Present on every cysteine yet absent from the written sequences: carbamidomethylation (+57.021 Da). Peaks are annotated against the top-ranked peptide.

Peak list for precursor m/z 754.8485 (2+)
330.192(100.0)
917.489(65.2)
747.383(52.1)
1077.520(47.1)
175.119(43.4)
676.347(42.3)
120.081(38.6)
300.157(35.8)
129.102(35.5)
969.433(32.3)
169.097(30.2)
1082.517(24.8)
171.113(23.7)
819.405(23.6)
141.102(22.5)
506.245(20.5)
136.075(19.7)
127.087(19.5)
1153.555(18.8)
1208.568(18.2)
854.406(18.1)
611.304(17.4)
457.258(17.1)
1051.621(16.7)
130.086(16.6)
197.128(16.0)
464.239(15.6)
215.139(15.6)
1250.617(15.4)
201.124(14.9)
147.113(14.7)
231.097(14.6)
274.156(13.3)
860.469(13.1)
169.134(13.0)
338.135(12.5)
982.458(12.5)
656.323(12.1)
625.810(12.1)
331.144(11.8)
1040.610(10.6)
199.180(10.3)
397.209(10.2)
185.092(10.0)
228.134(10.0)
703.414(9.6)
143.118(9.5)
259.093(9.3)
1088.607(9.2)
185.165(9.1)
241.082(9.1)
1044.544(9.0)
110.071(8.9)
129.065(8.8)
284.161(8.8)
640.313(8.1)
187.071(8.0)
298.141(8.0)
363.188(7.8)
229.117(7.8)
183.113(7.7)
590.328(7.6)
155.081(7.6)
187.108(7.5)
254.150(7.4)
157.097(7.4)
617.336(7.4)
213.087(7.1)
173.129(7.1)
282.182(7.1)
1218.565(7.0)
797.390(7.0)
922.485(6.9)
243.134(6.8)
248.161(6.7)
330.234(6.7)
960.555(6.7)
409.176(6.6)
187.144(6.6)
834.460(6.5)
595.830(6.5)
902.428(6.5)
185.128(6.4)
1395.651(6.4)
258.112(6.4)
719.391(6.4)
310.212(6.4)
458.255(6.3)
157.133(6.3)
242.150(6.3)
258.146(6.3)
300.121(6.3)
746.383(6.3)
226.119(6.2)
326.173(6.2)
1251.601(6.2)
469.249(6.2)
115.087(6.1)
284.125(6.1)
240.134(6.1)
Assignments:
mz,ion
147.113,y1
363.188,y3
464.239,y4
611.304,y5
797.390,y6
854.406,y7
969.433,y8
1082.517,y9
1153.555,y10
1250.617,y11
625.810,y11^2
259.093,b2
129.102,y1-H2O
130.086,y1-NH3
241.082,b2-H2O
338.135,b3-H2O
409.176,b4-H2O
231.097,a2
120.081,immonium F
Possible sequences:
- EEPAIDGWFTTDK	near certain
Elemental formula: C68H97N15O24 | Theoretical neutral mass: 1507.6831 Da | Backbone bonds with an ion: 10 of 12 | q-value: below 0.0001 | Protein match: Conserved protein (Rv1628c, O06145) | Location: 7-19 | Protein's organism: Mycobacterium tuberculosis | Order not fixed by the main ion series: T11-D12

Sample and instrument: The origin of the sample is Mycobacterium tuberculosis H37Rv. Protein cleavage by trypsin. Tandem mass spectra were obtained on Orbitrap Eclipse.